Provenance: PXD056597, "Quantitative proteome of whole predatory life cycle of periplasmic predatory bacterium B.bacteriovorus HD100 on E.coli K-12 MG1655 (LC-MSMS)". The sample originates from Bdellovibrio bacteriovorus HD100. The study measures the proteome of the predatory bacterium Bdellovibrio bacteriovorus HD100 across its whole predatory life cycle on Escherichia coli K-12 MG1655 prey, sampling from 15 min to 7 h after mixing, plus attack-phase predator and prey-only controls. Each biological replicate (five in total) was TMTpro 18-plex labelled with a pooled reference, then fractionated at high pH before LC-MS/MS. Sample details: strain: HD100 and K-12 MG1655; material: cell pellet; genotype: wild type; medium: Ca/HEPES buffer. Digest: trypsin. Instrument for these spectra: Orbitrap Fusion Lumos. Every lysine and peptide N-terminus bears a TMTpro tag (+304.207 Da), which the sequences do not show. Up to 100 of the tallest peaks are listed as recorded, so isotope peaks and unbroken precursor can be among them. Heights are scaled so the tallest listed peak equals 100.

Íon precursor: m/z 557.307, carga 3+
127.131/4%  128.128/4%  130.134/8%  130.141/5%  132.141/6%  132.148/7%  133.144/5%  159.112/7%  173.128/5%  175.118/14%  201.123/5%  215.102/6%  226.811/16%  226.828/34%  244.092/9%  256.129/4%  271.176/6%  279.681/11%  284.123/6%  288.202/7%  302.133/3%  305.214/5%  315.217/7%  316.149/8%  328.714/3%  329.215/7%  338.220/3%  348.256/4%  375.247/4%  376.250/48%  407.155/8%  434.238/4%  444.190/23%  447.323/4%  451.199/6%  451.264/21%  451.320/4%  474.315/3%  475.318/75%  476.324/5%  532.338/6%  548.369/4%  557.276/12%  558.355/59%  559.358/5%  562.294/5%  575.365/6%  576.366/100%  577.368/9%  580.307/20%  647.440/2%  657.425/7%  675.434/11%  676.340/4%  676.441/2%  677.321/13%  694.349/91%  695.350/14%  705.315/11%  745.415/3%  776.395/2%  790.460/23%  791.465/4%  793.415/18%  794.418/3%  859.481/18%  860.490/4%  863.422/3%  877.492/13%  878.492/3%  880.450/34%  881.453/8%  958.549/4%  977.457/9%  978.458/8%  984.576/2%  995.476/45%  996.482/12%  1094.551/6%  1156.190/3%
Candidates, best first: {"AVTVDSVNEYIR": "99%"}
Matched intensity: 77%; Backbone bonds with an ion: 11 of 11; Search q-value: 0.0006; Organism: Bdellovibrio bacteriovorus; Measured neutral mass: 1668.899 Da
Annotated peaks: 127.13 -> reporter ion, 128.13 -> reporter ion, 130.13 -> reporter ion, 130.14 -> reporter ion, 132.14 -> reporter ion, 132.15 -> reporter ion, 133.14 -> reporter ion, 173.13 -> VT-CO internal, 175.12 -> y1, 201.12 -> VT internal, 215.10 -> VD internal, 244.09 -> NE internal, 271.18 -> y2-NH3, 284.12 -> VDS-H2O internal, 288.20 -> y2, 302.13 -> VDS internal, 305.21 -> whole tag, 316.15 -> TVD internal, 348.26 -> a1, 376.25 -> b1, 407.16 -> NEY internal, 434.24 -> y3-NH3, 447.32 -> a2, 451.26 -> y3, 475.32 -> b2, 476.32 -> b2 13C, 548.37 -> a3, 562.29 -> y4-H2O, 576.37 -> b3, 577.37 -> b3 13C, 580.31 -> y4, 647.44 -> a4, 657.43 -> b4-H2O, 675.43 -> b4, 676.34 -> y5-H2O, 676.44 -> b4 13C, 677.32 -> y5-NH3, 694.35 -> y5, 695.35 -> y5 13C, 776.40 -> y6-NH3, 790.46 -> b5, 791.47 -> b5 13C, 793.42 -> y6, 794.42 -> y6 13C, 859.48 -> b6-H2O, 860.49 -> b6-H2O 13C, 863.42 -> y7-NH3, 877.49 -> b6, 878.49 -> b6 13C, 880.45 -> y7, 881.45 -> y7 13C, 958.55 -> b7-H2O, 977.46 -> y8-H2O, 978.46 -> y8-H2O 13C, 995.48 -> y8, 996.48 -> y8 13C, 1094.55 -> y9